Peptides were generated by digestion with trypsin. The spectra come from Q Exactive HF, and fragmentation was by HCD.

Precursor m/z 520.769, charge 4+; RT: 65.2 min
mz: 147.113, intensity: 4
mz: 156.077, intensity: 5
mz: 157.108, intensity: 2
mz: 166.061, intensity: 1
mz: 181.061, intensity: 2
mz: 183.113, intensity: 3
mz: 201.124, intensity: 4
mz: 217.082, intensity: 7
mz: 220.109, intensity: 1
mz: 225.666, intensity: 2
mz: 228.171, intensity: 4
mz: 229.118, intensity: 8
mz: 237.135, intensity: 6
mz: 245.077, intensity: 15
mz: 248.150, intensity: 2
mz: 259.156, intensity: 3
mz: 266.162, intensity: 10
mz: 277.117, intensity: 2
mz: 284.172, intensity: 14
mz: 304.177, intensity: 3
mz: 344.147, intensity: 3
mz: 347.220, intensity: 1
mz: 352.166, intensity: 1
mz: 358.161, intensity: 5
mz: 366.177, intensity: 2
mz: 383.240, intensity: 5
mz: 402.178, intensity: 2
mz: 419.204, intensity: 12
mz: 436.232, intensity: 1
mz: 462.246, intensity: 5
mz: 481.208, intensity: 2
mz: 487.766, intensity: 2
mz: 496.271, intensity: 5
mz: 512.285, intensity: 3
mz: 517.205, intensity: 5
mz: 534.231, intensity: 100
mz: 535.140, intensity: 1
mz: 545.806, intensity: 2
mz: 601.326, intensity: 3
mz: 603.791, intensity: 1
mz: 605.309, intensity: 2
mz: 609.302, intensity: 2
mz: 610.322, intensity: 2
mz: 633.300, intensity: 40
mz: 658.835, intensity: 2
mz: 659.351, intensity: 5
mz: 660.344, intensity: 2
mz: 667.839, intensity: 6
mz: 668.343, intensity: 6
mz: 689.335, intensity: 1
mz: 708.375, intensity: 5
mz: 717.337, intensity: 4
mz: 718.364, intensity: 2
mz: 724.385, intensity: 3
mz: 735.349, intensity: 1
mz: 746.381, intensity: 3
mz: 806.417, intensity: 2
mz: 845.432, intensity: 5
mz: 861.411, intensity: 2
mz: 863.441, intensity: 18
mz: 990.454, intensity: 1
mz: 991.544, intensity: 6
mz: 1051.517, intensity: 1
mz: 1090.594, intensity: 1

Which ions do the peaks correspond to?
y1 (147.113), int LD-28 (201.124), int DE-28 (217.082), int VK (228.171), int LD (229.118), int VH (237.135), int DE (245.077), y2-18 (266.162), int FE (277.117), y2 (284.172), b2 (304.177), int DEV (344.147), int GFF (352.166), int LDE (358.161), int EVH (366.177), y3 (383.240), b3-17 (402.178), b3 (419.204), int GFFE (481.208), y8^2 (496.271), y4 (512.285), b4-17 (517.205), b4 (534.231), y9^2 (545.806), y10-18^2 (601.326), a5 (605.309), y10^2 (610.322), b5 (633.300), y11-18^2 (658.835), y5 (659.351), y11^2 (667.839), y11^2 iso1 (668.343), y12^2 (724.385), b6 (746.381), y6 (806.417), y7-18 (845.432), b7 (861.411), y7 (863.441), b8 (990.454), y8 (991.544)

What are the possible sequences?
RFDDVLDEVKGFFEVHK (confidence 99%)